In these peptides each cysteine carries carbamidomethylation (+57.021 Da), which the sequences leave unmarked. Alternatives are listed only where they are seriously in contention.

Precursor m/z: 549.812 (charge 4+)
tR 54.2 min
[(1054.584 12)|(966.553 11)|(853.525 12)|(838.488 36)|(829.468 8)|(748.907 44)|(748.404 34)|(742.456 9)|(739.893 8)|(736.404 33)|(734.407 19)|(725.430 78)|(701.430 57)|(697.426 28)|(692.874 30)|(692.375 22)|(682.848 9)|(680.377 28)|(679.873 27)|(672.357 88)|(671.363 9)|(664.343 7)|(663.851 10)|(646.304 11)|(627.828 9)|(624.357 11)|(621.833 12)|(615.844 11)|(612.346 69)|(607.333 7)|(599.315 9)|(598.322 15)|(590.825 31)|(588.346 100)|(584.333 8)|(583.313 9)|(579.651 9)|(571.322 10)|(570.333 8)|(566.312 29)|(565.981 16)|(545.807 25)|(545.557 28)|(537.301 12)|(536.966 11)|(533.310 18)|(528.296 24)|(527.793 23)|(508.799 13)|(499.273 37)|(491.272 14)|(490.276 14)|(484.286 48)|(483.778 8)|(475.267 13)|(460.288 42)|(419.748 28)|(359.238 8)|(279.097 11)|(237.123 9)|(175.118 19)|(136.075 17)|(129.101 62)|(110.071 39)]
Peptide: LRVDQLKYDVQHLQTALR
Probability correct: 99%
Modified residues: none | Formula: C97H162N30O28 | Monoisotopic mass: 2195.2175 Da | Intensity explained: 75% | Bond coverage: 13 of 17 | From protein: Golgi SNAP receptor complex member 2 (GOSR2, O14653) | Species: Homo sapiens | Observed mass: 2195.219 Da
Explained peaks:
[(1054.584 12) <?>|(966.553 11) <y8>|(853.525 12) <b7>|(838.488 36) <y7>|(829.468 8) <?>|(748.907 44) <b12++ isotope>|(748.404 34) <b12++>|(742.456 9) <?>|(739.893 8) <b12-NH3++>|(736.404 33) <y12++>|(734.407 19) <?>|(725.430 78) <b6>|(701.430 57) <y6>|(697.426 28) <?>|(692.874 30) <?>|(692.375 22) <?>|(682.848 9) <?>|(680.377 28) <b11++ isotope>|(679.873 27) <b11++>|(672.357 88) <y11++>|(671.363 9) <b11-NH3++>|(664.343 7) <?>|(663.851 10) <?>|(646.304 11) <?>|(627.828 9) <?>|(624.357 11) <?>|(621.833 12) <?>|(615.844 11) <b10++>|(612.346 69) <b5>|(607.333 7) <b10-NH3++>|(599.315 9) <?>|(598.322 15) <?>|(590.825 31) <y10++>|(588.346 100) <y5>|(584.333 8) <?>|(583.313 9) <?>|(579.651 9) <b14+++>|(571.322 10) <y5-NH3>|(570.333 8) <y5-H2O>|(566.312 29) <b9++>|(565.981 16) <?>|(545.807 25) <p-NH3++++ isotope>|(545.557 28) <p-NH3++++>|(537.301 12) <b13+++ isotope>|(536.966 11) <b13+++>|(533.310 18) <y9++>|(528.296 24) <?>|(527.793 23) <?>|(508.799 13) <b8++>|(499.273 37) <b12+++>|(491.272 14) <y12+++>|(490.276 14) <?>|(484.286 48) <b4>|(483.778 8) <y8++>|(475.267 13) <y8-NH3++>|(460.288 42) <y4>|(419.748 28) <y7++>|(359.238 8) <y3>|(279.097 11) <internal YD>|(237.123 9) <?>|(175.118 19) <y1>|(136.075 17) <imm. Y>|(129.101 62) <?>|(110.071 39) <imm. H>]

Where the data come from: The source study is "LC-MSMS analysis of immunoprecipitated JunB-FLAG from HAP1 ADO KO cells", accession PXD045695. Origin (species): Homo sapiens. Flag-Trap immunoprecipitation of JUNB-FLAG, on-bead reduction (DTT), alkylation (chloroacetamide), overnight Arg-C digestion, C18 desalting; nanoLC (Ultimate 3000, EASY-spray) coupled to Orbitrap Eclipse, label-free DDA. Sample conditions: strain: HAP1; material: cells; genotype: ADO knockout, transfected with JUNB-FLAG plasmid; health: chronic myelogenous leukemia derived cell line; treatment: non-targeting control siRNA; dose: 25 nM siRNA; medium: IMDM; extract: JUNB-FLAG immunoprecipitation (Flag-Trap), Arg-C digest. MS/MS on Orbitrap Eclipse, fragmentation by HCD.